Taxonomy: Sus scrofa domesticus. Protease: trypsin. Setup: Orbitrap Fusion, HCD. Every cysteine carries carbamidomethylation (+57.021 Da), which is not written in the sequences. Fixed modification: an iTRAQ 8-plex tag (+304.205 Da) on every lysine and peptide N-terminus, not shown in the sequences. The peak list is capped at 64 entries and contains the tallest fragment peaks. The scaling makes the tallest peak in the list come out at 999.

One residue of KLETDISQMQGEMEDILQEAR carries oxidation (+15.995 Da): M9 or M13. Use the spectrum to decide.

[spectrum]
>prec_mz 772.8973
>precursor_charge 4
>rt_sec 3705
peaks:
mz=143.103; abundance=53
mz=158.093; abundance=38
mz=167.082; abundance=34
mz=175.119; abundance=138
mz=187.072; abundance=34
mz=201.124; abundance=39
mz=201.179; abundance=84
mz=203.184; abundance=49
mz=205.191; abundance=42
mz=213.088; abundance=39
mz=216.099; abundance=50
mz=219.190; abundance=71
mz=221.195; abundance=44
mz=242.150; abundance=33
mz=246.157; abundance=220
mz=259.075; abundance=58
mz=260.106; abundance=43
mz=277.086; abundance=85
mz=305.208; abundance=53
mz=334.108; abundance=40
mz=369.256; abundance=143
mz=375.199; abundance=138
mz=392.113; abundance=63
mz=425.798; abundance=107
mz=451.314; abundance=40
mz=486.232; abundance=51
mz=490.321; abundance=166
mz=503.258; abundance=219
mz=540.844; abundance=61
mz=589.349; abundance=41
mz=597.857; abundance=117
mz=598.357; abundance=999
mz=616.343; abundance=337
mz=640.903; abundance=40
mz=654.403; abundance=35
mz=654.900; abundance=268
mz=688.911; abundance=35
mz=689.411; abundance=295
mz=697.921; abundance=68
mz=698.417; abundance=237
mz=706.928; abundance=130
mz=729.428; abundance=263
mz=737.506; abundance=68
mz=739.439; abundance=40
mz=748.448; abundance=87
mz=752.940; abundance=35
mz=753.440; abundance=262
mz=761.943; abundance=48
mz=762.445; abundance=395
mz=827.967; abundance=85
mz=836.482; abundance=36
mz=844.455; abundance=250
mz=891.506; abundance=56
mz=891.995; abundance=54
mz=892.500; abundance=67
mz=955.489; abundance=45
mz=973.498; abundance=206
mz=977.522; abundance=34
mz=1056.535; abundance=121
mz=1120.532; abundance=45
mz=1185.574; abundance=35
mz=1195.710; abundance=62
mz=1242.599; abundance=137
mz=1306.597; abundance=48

Site: M13. Peptide: KLETDISQMQGEM[Oxidation]EDILQEAR. Take b9 2+ at 827.967, b10 2+ at 891.995 and y11 at 1306.597: this evidence fits M13 and not M9.

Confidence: 99%
Ion assignments: 598.357: b5 2+, 762.445: b8 2+, 616.343: y5, 689.411: b7-H2O 2+, 654.900: b6 2+, 729.428: y6, 753.440: b8-H2O 2+, 844.455: y7, 698.417: b7 2+, 246.157: y2, 503.258: y4, 973.498: y8, 490.321: b3 2+, 369.256: b1 2+, 175.119: y1, 375.199: y3, 1242.599: y11-CH4SO, 1056.535: y9-CH4SO, 425.798: b2 2+, 827.967: b9 2+, 277.086: EM[Oxidation] internal, 737.506: b1, 892.500: b10 2+ iso1, 392.113: M[Oxidation]ED internal, 1195.710: b5, 540.844: b4 2+, 259.075: EM[Oxidation]-H2O internal, 891.995: b10 2+, 486.232: y4-NH3, 216.099: SQ internal, 1306.597: y11, 1120.532: y9, 955.489: y8-H2O, 260.106: QM internal, 589.349: b5-H2O 2+, 334.108: GEM[Oxidation] internal, 201.124: IS internal, 158.093: y1-NH3, 1185.574: y10-CH4SO, 187.072: GE internal, 242.150: LQ internal